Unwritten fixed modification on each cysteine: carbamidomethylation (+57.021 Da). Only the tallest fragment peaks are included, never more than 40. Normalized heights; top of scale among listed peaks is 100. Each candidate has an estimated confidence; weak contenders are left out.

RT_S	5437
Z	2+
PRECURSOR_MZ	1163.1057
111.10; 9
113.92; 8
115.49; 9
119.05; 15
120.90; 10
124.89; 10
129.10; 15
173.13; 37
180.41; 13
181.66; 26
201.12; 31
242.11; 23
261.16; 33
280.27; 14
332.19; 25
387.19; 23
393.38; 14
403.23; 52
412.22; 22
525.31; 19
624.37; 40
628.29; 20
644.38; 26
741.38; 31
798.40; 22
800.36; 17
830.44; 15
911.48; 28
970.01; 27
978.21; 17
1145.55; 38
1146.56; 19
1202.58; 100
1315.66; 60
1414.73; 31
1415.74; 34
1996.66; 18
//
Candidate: TVADPGSLGIVLGGSGNGEQIAANK 0.99
Molecular formula: C98H165N29O36
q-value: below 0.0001
Protein: Ribose-5-phosphate isomerase B (rpiB, P9WKD7)
Organism: Mycobacterium tuberculosis
Observed mass: 2324.197 Da
Order not shown by the fragments: T1-V2, A3-D4, P5-S7, G14-N17, G18-E19, Q20-I21, N24-K25
Peak annotations: 261.16 y2 +NK, 332.19 y3 +A, 403.23 y4 +A, 644.38 y6 +QI, 830.44 y8 +GE, 1145.55 y12, 1202.58 y13 +G, 1315.66 y14 +L, 1414.73 y15 +V, 970.01 y21 2+, 201.12 b2 +TV, 387.19 b4 +AD, 628.29 b7 +PGS, 741.38 b8 +L, 798.40 b9 +G, 911.48 b10 +I, 129.10 y1-H2O, 173.13 a2, 242.11 int. PGS, 412.22 int. PGSLG, 525.31 int. PGSLGI, 1415.74 y15 isotope

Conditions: Organism: Mycobacterium tuberculosis H37Rv. Digestion: trypsin. Acquisition was done on Orbitrap Eclipse.